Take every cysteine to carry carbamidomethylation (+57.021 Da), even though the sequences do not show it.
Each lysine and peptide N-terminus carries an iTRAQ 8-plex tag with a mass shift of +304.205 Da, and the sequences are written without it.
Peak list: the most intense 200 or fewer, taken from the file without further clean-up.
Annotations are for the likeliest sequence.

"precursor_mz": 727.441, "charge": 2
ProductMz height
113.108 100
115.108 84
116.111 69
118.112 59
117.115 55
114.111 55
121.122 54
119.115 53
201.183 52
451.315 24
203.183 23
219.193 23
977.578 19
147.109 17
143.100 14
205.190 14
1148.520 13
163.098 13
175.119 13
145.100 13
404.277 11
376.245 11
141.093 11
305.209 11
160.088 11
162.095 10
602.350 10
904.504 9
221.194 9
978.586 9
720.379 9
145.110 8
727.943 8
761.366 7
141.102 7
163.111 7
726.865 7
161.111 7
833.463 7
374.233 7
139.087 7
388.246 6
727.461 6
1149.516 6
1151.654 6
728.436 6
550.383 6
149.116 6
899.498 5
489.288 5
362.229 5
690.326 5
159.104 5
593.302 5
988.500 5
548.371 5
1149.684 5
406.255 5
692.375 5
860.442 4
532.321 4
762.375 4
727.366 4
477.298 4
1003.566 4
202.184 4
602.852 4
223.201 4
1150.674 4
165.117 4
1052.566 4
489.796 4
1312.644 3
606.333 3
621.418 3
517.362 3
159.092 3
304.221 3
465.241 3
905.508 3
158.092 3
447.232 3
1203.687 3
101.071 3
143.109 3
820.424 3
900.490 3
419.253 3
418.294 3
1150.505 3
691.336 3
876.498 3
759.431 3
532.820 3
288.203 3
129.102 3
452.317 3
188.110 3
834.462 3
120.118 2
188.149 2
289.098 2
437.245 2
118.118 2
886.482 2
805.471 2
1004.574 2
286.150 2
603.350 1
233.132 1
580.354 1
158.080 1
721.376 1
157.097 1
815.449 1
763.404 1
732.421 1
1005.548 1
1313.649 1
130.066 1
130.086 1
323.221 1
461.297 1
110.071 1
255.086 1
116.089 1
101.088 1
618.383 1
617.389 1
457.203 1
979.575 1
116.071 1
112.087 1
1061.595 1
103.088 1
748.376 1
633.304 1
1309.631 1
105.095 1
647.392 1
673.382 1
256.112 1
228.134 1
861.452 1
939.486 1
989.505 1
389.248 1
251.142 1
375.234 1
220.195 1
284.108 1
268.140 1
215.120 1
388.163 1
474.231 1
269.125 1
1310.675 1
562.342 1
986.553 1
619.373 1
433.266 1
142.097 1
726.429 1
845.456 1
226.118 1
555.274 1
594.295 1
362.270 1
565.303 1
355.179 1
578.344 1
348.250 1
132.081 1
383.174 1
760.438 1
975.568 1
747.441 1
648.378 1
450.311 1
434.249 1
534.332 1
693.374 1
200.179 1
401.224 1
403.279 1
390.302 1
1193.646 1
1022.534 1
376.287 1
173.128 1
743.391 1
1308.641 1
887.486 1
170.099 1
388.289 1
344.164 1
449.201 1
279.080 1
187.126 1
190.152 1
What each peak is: reporter ion (113.108) | reporter ion (114.111) | reporter ion (115.108) | reporter ion (116.111) | reporter ion (117.115) | reporter ion (118.112) | reporter ion (118.118) | reporter ion (119.115) | reporter ion (120.118) | reporter ion (121.122) | cleaved tag (305.209) | b1 (406.255) | y1 (451.315) | y1 isotope (452.317) | b2 (477.298) | y2 (550.383) | a3 (578.344) | b3 (606.333) | y3 (621.418) | b4 (720.379) | b4 isotope (721.376) | a5 (805.471) | b5-H2O (815.449) | b5 (833.463) | b5 isotope (834.462) | a6 (876.498) | b6-H2O (886.482) | b6-H2O isotope (887.486) | b6 (904.504) | b6 isotope (905.508) | a7 (975.568) | y6 (977.578) | y6 isotope (978.586) | b7-NH3 (986.553) | b7 (1003.566) | b7 isotope (1004.574)
Call: TAENLAVK
Confidence: secure
Chemical formula: C50[13C]14H112N16[15N]2O19; Bond coverage: 7 of 7; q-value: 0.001; From protein: 3-ketoacyl-CoA thiolase, mitochondrial (ACAA2, P42765); Organism: Homo sapiens; Observed mass: 1452.867 Da; Termini: one end was not made by the enzyme; Stretches of unproven order: none

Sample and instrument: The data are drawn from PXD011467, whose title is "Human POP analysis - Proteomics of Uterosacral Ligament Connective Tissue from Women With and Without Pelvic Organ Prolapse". Taxon: Homo sapiens. Sample conditions: material: uterosacral ligament connective tissue. Protease for the digest: trypsin. The mass spectrometer used for acquisition was Q Exactive.